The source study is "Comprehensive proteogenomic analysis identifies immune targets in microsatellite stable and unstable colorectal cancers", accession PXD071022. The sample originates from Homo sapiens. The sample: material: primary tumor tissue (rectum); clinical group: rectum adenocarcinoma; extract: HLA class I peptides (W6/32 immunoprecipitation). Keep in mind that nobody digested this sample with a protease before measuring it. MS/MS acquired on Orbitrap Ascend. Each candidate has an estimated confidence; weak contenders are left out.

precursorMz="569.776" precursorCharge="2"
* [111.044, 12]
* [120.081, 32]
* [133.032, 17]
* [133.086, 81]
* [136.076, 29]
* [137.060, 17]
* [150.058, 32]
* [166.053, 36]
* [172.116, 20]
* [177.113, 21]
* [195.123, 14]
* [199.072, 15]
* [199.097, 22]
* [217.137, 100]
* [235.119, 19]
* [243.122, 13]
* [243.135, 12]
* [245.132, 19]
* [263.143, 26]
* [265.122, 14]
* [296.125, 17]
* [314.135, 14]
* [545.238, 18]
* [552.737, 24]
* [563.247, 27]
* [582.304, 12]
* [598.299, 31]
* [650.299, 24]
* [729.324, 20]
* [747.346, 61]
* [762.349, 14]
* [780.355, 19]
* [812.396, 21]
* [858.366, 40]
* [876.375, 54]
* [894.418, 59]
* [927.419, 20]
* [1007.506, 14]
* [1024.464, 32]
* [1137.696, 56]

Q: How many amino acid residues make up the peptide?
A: Its length is 9 residues.

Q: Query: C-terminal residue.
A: Methionine, M.

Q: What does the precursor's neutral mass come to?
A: Multiplying (m/z − 1.00728) by 2 gives a neutral mass of 1137.537 Da.

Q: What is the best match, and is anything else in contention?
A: MLFPHTFVM[Oxidation]
Probability: 99%

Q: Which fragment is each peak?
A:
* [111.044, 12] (none)
* [120.081, 32] (F immonium)
* [133.032, 17] (none)
* [133.086, 81] (none)
* [136.076, 29] (none)
* [137.060, 17] (none)
* [150.058, 32] (none)
* [166.053, 36] (y1)
* [172.116, 20] (none)
* [177.113, 21] (none)
* [195.123, 14] (none)
* [199.072, 15] (none)
* [199.097, 22] (none)
* [217.137, 100] (a2)
* [235.119, 19] (none)
* [243.122, 13] (none)
* [243.135, 12] (none)
* [245.132, 19] (b2)
* [263.143, 26] (none)
* [265.122, 14] (y2)
* [296.125, 17] (none)
* [314.135, 14] (none)
* [545.238, 18] (none)
* [552.737, 24] (none)
* [563.247, 27] (none)
* [582.304, 12] (PHTFV internal)
* [598.299, 31] (none)
* [650.299, 24] (y5)
* [729.324, 20] (none)
* [747.346, 61] (y6)
* [762.349, 14] (none)
* [780.355, 19] (none)
* [812.396, 21] (none)
* [858.366, 40] (none)
* [876.375, 54] (none)
* [894.418, 59] (y7)
* [927.419, 20] (none)
* [1007.506, 14] (y8)
* [1024.464, 32] (none)
* [1137.696, 56] (none)